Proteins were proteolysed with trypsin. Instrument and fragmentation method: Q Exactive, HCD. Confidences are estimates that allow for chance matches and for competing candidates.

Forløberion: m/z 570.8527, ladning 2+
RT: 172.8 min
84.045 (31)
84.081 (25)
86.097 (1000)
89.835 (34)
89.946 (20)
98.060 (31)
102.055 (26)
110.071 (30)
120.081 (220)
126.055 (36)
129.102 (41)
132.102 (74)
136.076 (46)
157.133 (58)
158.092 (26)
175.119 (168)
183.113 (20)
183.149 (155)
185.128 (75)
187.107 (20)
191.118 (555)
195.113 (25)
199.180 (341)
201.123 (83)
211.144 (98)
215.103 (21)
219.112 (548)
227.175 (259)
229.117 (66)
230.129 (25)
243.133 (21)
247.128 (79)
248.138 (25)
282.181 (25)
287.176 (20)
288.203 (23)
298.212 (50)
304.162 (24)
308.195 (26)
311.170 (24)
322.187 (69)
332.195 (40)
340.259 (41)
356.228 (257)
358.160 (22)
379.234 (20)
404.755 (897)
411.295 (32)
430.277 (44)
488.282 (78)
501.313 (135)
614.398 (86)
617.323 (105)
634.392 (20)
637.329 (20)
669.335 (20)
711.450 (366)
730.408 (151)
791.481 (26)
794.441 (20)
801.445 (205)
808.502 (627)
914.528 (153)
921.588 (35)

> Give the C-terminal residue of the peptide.
Arginine, symbol R.

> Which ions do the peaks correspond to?
m/z 175.119: y1 +R
m/z 304.162: y2 +E
m/z 488.282: y4 +AL
m/z 617.323: y5 +E
m/z 730.408: y6 +L
m/z 801.445: y7 +A
m/z 914.528: y8 +I
m/z 227.175: b2 +LL
m/z 340.259: b3 +I
m/z 411.295: b4 +A
m/z 158.092: y1-NH3
m/z 199.180: a2
m/z 298.212: int(LIA)
m/z 84.045: imm E-H2O
m/z 86.097: imm L/I
m/z 102.055: imm E

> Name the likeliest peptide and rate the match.
LLIALEALER
Confidence: near certain, 98%
Likely interfering peptide: AFLPPLAAALR/2 at m/z 570.35, with b2 219.112, y2 288.203, b3 332.195, y4 430.277, y5 501.313, y6 614.398, y7 711.450, y8 808.502, y9 921.588